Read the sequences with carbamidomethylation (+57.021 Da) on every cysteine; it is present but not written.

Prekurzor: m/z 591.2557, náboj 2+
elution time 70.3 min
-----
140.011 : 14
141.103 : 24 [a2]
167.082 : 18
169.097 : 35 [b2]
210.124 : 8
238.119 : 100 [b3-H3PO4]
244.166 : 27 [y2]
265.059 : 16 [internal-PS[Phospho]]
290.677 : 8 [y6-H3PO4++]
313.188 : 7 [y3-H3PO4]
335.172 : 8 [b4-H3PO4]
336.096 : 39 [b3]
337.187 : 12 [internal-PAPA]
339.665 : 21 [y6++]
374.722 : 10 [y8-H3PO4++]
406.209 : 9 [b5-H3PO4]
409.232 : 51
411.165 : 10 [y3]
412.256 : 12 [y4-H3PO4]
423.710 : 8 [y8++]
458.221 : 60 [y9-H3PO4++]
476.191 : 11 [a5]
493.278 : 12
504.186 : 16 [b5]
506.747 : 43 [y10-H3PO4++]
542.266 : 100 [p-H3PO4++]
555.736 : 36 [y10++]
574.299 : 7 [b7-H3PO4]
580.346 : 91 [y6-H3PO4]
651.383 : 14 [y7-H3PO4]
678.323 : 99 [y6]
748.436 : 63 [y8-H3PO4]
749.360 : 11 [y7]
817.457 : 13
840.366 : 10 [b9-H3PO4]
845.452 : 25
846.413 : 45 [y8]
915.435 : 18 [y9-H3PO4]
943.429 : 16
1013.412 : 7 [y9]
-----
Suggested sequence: APS[Phospho]PAPAVS[Phospho]PK (99%)
Explained intensity: 86%
Protein: Splicing factor, arginine/serine-rich 19 (Scaf1, Q5U4C3)
Order not shown by the fragments: P6-V8, P10-K11

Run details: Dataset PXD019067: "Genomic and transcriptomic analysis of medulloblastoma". Species sampled: Mus musculus. Sample details: material: cerebellar neural progenitor cells (primary culture); extract: phosphopeptides. Peptides were generated by digestion with trypsin. Spectra were acquired on LTQ Orbitrap Elite.